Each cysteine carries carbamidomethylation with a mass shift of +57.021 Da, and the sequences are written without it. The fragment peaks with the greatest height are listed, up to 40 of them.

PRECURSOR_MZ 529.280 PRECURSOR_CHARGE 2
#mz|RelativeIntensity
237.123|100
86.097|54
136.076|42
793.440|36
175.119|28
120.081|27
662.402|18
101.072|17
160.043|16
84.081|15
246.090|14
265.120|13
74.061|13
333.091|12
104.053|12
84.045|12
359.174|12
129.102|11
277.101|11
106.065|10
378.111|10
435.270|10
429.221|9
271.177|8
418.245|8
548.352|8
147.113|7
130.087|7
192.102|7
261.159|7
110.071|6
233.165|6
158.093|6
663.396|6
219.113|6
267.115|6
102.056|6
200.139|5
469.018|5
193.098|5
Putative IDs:
1. TYMNIFLR, secure
Mods: none
Chemical formula: C49H76N12O12S
Share of listed intensity explained: 69%
Order not shown by the fragments: T1-Y2, F6-L7
Assigned peaks:
74.061 → a(1)
86.097 → immonium L/I
104.053 → immonium M
120.081 → immonium F
136.076 → immonium Y
158.093 → y(1)-17
175.119 → y(1)
233.165 → int. IF-28
237.123 → a(2)
246.090 → int. MN
261.159 → int. IF
265.120 → b(2)
271.177 → y(2)-17
359.174 → int. MNI
418.245 → y(3)-17
435.270 → y(3)
548.352 → y(4)
662.402 → y(5)
793.440 → y(6)

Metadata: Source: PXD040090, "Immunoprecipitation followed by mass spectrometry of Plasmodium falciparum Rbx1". Sample: Plasmodium falciparum 3D7. Sample details: genotype: episomal PfRbx1-myc expression; treatment: Myc-Trap immunoprecipitation; extract: anti-Myc immunoprecipitate eluate. Enzyme: trypsin. Note that the data were acquired on Q Exactive HF with HCD fragmentation.